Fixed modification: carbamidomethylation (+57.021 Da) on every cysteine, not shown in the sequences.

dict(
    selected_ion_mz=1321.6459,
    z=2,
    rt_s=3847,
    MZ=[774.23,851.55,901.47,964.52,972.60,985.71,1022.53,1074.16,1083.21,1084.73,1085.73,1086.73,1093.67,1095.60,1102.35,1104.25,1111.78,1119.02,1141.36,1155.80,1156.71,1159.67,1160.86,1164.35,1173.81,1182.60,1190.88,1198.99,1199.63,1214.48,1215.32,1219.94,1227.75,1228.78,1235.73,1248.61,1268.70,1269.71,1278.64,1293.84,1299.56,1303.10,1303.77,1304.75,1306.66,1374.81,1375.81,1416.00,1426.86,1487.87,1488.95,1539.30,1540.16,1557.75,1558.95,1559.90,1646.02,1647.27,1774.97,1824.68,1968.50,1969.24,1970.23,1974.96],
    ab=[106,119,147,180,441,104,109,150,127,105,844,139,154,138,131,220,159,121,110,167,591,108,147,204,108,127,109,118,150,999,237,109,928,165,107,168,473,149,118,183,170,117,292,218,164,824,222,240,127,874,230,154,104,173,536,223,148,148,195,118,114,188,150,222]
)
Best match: RVGSAEETAALAAFLASEEASYITGQ, 0.99
Mods: none | Monoisotopic mass: 2641.2871 Da | Observed mass: 2641.277 Da | Peptide ends: one end was not made by the enzyme
Peaks accounted for:
1227.75 b13
1487.87 b15
1085.73 b11
1374.81 b14
1156.71 b12
1558.95 b16
1268.70 y12
972.60 b10
1488.95 b15 iso1
1559.90 b16 iso1
1974.96 b20
1375.81 b14 iso1
1774.97 b18
1557.75 y15
1228.78 b13 iso1
1269.71 y12 iso1
1646.02 b17
901.47 b9
1086.73 b11 iso1

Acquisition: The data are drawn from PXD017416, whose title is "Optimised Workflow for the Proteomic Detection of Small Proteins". The sample is from Bacillus subtilis subsp. subtilis str. 168. Conditions of this sample: strain: 168 trp+; material: cells (intracellular proteins); extract: Lys-C digest; method: LTQ Orbitrap Elite, CID. The technique used to fragment the peptides was CID. MS2 resolution: low (0.5 m/z tolerance).